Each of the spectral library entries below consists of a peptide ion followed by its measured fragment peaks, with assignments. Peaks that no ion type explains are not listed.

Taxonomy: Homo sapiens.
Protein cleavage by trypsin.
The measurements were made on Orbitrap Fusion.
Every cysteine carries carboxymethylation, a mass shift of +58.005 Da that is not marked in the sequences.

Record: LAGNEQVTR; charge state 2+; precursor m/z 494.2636
[
803.407,100 <y7>
874.445,49 <y8>
157.134,39 <a2>
185.129,22 <b2>
503.298,21 <y4>
632.341,17 <y5>
746.385,14 <y6>
276.168,13 <y2>
175.119,13 <y1>
786.386,12 <y7-NH3>
375.237,11 <y3>
485.262,8 <precursor-H2O^2>
857.425,6 <y8-NH3>
]
Match confidence: 0.99

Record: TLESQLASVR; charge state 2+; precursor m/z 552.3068
[
187.145,100 <a2>
889.480,84 <y8>
760.435,56 <y7>
215.139,37 <b2>
175.119,23 <y1>
432.258,19 <y4>
545.342,15 <y5>
673.400,14 <y6>
361.220,12 <y3>
871.462,7 <y8-H2O>
258.144,5 <int ASV>
]
Match confidence: 0.99